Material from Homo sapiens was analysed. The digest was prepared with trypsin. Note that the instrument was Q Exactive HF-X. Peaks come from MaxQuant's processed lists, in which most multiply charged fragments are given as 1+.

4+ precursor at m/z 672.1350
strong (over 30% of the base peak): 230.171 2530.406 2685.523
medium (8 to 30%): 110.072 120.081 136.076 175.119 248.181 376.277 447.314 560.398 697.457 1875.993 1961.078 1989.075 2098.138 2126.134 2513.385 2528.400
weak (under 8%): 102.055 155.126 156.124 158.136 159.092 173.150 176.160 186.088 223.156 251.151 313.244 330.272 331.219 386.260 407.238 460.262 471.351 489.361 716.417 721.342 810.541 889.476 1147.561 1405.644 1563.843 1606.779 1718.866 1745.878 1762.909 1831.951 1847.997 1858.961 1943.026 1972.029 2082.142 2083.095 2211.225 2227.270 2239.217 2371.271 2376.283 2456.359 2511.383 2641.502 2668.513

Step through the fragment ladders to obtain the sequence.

In neutral form, the 4+ precursor at m/z 672.1350 has a mass of 2684.511 Da.

The y series is read from the C-terminus and starts from water plus a proton (19.018):
y1 376.277: +357.259 = K(+229.16)
y2 447.314: +71.037 = A
y3 560.398: +113.084 = L/I
y4 697.457: +137.059 = H
y5 810.541: +113.084 = L/I
Subtracting the last y ion from MH+: 1874.98 = an unresolved gap

b ions: N-terminus first, starting mass one proton (1.007):
b1 331.219: +330.212 = T with the terminal +229.16
b2 460.262: +129.043 = E
b? 889.476: +429.214 = an unresolved gap
b? 1147.561: +258.085 = possibly E + E
b? 1405.644: +258.083 = possibly E + E
b? 1762.909: +357.265 = K(+229.16)
b? 1875.993: +113.084 = L/I
b? 1989.075: +113.082 = L/I
b? 2126.134: +137.059 = H
b? 2239.217: +113.083 = L/I
Between the last b ion and the whole peptide (MH+ - H2O): 428.29 = a gap that may be A + K(+229.16) (this step gives no order)

Putting the steps together: [+229.1629]-TE[429.214 Da][258.085 Da][258.083 Da]K[+229.1629]LLHLAK[+229.1629]. This is not a full sequence. L stands for leucine or isoleucine, which have the same mass.

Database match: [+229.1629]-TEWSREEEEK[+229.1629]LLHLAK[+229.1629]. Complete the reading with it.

429.214 Da is WSR, whose residues add up to 429.212.
258.085 Da is EE, whose residues add up to 258.085.
258.083 Da is EE, whose residues add up to 258.085.
Calculated mass 2684.511 Da; observed 2684.511 Da.

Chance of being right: 0.99
Explained peaks: imm E (102.055), imm H (110.072), imm W (159.092), whole tag (230.171), b1 (331.219), y1 (376.277), y2 (447.314), b2 (460.262), y3 (560.398), y4 (697.457), y5 (810.541), b5 (889.476), b7 (1147.561), b9 (1405.644), b10-17 (1745.878), b10 (1762.909), a11 (1847.997), b11-17 (1858.961), b11 (1875.993), a12 (1961.078), b12 (1989.075), a13 (2098.138), b13 (2126.134), a14 (2211.225), b14 (2239.217), parent (2685.523)